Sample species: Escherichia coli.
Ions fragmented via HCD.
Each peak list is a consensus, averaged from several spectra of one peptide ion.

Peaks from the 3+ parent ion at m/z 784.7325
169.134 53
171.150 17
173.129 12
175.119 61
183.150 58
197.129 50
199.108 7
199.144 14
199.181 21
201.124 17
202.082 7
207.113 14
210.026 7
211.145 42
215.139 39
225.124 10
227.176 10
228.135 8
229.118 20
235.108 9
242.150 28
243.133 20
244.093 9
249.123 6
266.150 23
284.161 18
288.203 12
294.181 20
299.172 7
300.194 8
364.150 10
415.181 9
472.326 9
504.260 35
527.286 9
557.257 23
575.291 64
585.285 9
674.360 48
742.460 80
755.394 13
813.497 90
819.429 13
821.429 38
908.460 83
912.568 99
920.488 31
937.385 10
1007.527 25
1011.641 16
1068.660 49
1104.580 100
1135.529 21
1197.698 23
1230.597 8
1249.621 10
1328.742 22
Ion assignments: 175.119 (y1+), 575.291 (y5+), 674.360 (y6+), 821.429 (y7+), 908.460 (y8+), 1007.527 (y9+), 1104.580 (y10+), 199.144 (b2+), 300.194 (b3+), 819.429 (b8+), 1135.529 (b11+), 1230.597 (b12-H2O+), 171.150 (a2+), 266.150 (PVS-H2O internal), 284.161 (PVS internal), 364.150 (TFD internal)
Assignment: VVTFDSGINSDIPVSFVATNNR
Est. probability: 99%
Modifications: none | Formula: C103H162N28O35 | Calculated monoisotopic mass: 2351.1757 Da